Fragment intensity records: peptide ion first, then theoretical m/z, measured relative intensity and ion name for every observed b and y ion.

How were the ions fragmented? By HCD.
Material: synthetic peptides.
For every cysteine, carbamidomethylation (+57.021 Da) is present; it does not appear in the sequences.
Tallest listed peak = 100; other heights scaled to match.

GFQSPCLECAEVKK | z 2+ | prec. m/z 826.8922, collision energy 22
147.113 7 y1
205.097 13 b2
275.208 15 y2
333.156 31 b3
374.276 11 y3
420.188 39 b4
503.319 3 y4
574.356 3 y5
617.302 55 y10^2
660.818 45 y11^2
724.847 32 y12^2
734.387 13 y6
790.355 7 b7
798.381 7 y13^2
863.429 11 y7
919.398 6 b8
976.513 4 y8
1079.428 2 b9
1136.544 6 y9
1150.466 2 b10
1233.597 100 y10
1279.508 9 b11
1320.629 39 y11
1378.577 12 b12
1448.687 2 y12
1506.672 3 b13

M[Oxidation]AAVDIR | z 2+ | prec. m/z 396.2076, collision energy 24
175.119 4 y1
219.080 31 b2
251.653 1 y4^2
287.171 1 y5^2
288.203 100 y2
290.117 16 b3
322.690 1 y6^2
389.185 3 b4
403.230 22 y3
502.298 20 y4
504.212 5 b5
573.336 41 y5
617.296 1 b6
644.373 14 y6

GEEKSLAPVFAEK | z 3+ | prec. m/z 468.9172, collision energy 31
147.113 17 y1
187.071 18 b2
247.634 3 y4^2
266.124 1 b5^2
276.155 17 y2
297.168 1 y5^2
316.114 5 b3
322.666 1 b6^2
345.695 98 y6^2
347.193 32 y3
358.185 1 b7^2
381.213 2 y7^2
406.711 4 b8^2
444.209 9 b4
494.261 100 y4
531.241 11 b5
565.298 1 b11^2
593.329 40 y5
609.840 1 y11^2
644.325 28 b6
690.382 86 y6
715.362 43 b7
761.419 5 y7
812.415 1 b8
874.503 1 y8
911.483 2 b9
961.535 3 y9

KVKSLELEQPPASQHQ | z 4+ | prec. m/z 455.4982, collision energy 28
147.076 11 y1
228.171 3 b2
250.117 2 y4^2
278.694 1 b5^2
284.135 19 y2
309.855 1 b8^3
334.162 10 y6^2
343.216 4 b6^2
352.541 4 b9^3
356.266 2 b3
382.688 68 y7^2
384.892 1 b10^3
399.758 9 b7^2
412.194 4 y3
464.279 35 b8^2
499.226 36 y4
528.308 100 b9^2
556.382 2 b5
558.305 1 b15^3
570.263 43 y5
576.835 10 b10^2
625.361 1 b11^2
660.880 1 b12^2
667.316 68 y6
685.424 6 b6
764.369 8 y7
798.508 5 b7
927.551 8 b8
1055.609 1 b9

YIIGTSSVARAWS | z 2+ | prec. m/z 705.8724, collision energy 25
106.050 2 y1
277.155 100 b2
292.129 9 y2
363.166 2 y3
390.239 14 b3
447.260 6 b4
482.746 3 y9^2
511.257 1 y10^2
519.267 9 y4
524.793 2 b10^2
548.308 6 b5
560.311 9 b11^2
567.799 39 y11^2
590.305 22 y5
624.341 4 y12^2
635.340 3 b6
653.351 12 b12^2
689.373 12 y6
722.372 1 b7
776.405 22 y7
863.437 33 y8
964.485 22 y9
1021.506 80 y10
1048.579 6 b10
1119.616 18 b11
1134.590 69 y11
1247.674 2 y12

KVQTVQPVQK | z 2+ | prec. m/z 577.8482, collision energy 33
147.113 39 y1
228.171 13 b2
275.171 48 y2
342.706 10 b6^2
356.229 10 b3
374.240 8 y3
391.232 7 b7^2
471.293 100 y4
556.345 24 b5
599.351 14 y5
684.404 82 b6
698.420 11 y6
799.467 36 y7
880.525 45 b8
927.526 43 y8
1008.584 11 b9
1026.594 29 y9

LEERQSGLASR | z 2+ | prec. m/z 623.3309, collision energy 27
175.119 6 y1
243.134 2 b2
333.188 2 y3
437.746 14 y8^2
502.268 100 y9^2
503.294 1 y5
528.278 2 b4
590.326 2 y6
718.384 7 y7
913.474 2 b8
984.511 6 b9
1071.543 5 b10

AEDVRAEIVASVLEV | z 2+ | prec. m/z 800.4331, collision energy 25
118.086 1 y1
201.087 3 b2
247.129 29 y2
316.114 3 b3
360.213 46 y3
442.727 3 b8^2
459.281 5 y4
492.261 20 b9^2
527.780 27 b10^2
546.313 7 y5
571.296 67 b11^2
617.350 6 y6
620.830 43 b12^2
677.372 47 b13^2
716.419 5 y7
741.894 35 b14^2
771.363 12 b7
884.447 32 b8
983.516 49 b9
1054.553 45 b10
1141.585 42 b11
1240.653 100 b12
1353.737 51 b13

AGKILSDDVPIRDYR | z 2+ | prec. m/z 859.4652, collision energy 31
175.119 29 y1
257.161 13 b3
338.182 100 y2
370.245 25 b4
459.761 12 y7^2
483.329 7 b5
517.275 12 y8^2
731.388 6 y12^2
800.415 6 b8
819.447 10 y6

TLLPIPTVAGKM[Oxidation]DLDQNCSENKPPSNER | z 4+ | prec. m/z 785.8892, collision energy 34
175.119 13 y1
215.139 100 b2
304.162 2 y2
328.223 11 b3
350.175 12 y6^2
414.222 2 y7^2
418.204 2 y3
425.276 2 b4
471.244 3 y8^2
505.237 3 y4
602.289 15 y5
659.296 3 y11^2
699.342 87 y6
716.318 2 y12^2
745.664 1 y19^3
769.343 2 y20^3
780.347 6 y13^2
802.366 3 y21^3
827.437 5 y7
836.048 2 y22^3
837.860 3 y14^2
868.399 31 y23^3
894.402 3 y15^2
906.094 2 y24^3
938.445 3 y25^3
941.480 5 y8
951.916 3 y16^2
1025.434 2 y17^2
1070.522 3 y9
1117.992 5 y19^2
1153.510 4 y20^2
1157.555 4 y10
1157.556 4 b21^2
1203.045 3 y21^2
1302.095 7 y23^2
1317.585 2 y11
1431.628 2 y12
1559.687 2 y13

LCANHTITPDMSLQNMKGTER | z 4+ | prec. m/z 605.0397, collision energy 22
274.122 9 b2
349.158 8 b6^2
405.700 9 b7^2
456.224 23 b8^2
462.231 2 y4
502.906 100 y13^3
536.589 17 y14^3
538.779 2 y9^2
582.296 11 y10^2
647.816 14 y11^2
691.667 2 y18^3
705.329 9 y12^2
705.332 9 b19^3
715.346 43 y19^3
753.856 96 y13^2
768.689 30 y20^3
804.379 31 y14^2
810.393 9 b7
860.921 7 y15^2
911.440 27 b8
911.445 27 y16^2

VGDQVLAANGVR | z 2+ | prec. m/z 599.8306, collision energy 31
157.097 5 b2
175.119 6 y1
272.124 10 b3
274.187 1 y2
331.209 4 y3
400.183 26 b4
445.252 9 y4
464.272 1 y9^2
499.251 9 b5
516.289 25 y5
587.326 57 y6
612.335 2 b6
683.372 3 b7
700.410 100 y7
799.478 33 y8
927.537 5 y9
1042.564 4 y10
1099.585 11 y11

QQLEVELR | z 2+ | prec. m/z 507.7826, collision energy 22
175.119 11 y1
257.124 21 b2
288.203 32 y2
323.182 1 y5^2
370.208 5 b3
379.724 31 y6^2
417.246 88 y3
443.753 3 y7^2
516.314 100 y4
598.320 1 b5
645.357 73 y5
727.362 2 b6
758.441 62 y6
886.499 2 y7